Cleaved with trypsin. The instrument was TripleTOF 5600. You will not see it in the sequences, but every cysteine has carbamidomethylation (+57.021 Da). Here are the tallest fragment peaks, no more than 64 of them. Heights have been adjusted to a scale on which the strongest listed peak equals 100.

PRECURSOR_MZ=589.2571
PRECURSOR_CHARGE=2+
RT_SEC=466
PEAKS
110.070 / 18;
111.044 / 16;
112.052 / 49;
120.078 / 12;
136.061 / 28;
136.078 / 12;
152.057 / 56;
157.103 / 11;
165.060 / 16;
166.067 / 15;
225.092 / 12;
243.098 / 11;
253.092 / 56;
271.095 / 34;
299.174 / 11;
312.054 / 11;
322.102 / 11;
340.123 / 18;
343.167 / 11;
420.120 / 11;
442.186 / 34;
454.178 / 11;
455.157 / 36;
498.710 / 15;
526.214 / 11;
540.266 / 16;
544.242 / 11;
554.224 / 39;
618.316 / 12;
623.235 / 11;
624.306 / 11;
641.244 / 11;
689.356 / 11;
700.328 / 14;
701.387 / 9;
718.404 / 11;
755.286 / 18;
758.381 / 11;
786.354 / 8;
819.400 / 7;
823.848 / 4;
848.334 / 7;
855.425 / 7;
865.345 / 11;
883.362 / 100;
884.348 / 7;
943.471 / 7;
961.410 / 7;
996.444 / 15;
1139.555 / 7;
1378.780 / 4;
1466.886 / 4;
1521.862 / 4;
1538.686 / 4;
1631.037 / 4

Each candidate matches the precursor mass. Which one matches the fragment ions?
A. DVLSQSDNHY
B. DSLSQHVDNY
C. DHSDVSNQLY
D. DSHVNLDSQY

Best fit: C
How many b and y ions match? 1 for A, 1 for B, 10 for C and 2 for D.

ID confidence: near certain, 99%
Interpreted peaks:
- 110.07: Imm-H
- 136.08: Imm-Y
- 253.09: b2
- 340.12: b3
- 442.19: b8++
- 455.16: b4
- 554.22: b5
- 623.24: b6-H2O
- 624.31: y5
- 641.24: b6
- 755.29: b7
- 865.35: b8-H2O
- 883.36: b8
- 996.44: b9